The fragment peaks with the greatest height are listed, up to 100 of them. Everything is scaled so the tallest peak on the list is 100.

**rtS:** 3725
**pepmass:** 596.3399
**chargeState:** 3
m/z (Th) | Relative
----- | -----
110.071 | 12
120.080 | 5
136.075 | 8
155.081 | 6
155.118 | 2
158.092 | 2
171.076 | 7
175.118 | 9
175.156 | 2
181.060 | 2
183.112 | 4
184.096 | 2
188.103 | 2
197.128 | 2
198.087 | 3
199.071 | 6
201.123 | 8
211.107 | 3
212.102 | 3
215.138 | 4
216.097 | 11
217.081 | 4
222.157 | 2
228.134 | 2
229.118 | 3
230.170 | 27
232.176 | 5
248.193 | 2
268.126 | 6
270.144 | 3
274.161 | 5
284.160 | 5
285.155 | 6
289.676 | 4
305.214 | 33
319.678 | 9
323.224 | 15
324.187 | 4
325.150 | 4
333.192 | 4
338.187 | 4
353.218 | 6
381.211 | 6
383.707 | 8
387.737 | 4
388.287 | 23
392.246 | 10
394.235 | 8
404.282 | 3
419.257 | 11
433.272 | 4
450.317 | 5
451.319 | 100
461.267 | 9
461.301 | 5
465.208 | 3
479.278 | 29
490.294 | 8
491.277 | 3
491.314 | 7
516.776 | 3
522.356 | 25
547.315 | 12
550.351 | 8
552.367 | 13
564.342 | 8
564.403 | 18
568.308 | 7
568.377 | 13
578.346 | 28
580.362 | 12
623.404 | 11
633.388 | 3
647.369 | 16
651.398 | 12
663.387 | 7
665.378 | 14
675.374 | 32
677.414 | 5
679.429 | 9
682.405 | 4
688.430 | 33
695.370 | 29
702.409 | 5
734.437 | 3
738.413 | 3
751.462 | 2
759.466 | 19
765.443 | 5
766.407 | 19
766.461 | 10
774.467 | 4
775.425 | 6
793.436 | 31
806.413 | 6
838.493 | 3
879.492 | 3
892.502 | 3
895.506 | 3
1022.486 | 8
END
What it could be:
- [+304.2071]-SSVSQVESDLK[+304.2071]	very strong
Precursor mass error: +0.5 ppm; Explained intensity: 35%; Taxon: Mus musculus; Measured neutral mass: 1785.998 Da; Order taken from the database: none
Labelled peaks:
  305.214 whole tag
  392.246 b1
  451.319 y1
  461.267 b2-H2O
  479.278 b2
  550.351 a3
  564.403 y2
  578.346 b3
  647.369 b4-H2O
  665.378 b4
  679.429 y3
  765.443 a5
  766.461 y4
  775.425 b5-H2O
  793.436 b5
  892.502 b6
  895.506 y5

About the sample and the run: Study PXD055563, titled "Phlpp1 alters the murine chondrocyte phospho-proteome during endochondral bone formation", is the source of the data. The sample material stems from Mus musculus. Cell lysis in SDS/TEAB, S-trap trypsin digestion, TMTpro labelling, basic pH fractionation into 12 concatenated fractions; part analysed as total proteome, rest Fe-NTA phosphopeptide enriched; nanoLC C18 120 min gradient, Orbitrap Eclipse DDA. Sample details: material: chondrocytes; extract: total protein (unenriched); fraction: 10. Peptides were generated by digestion with trypsin.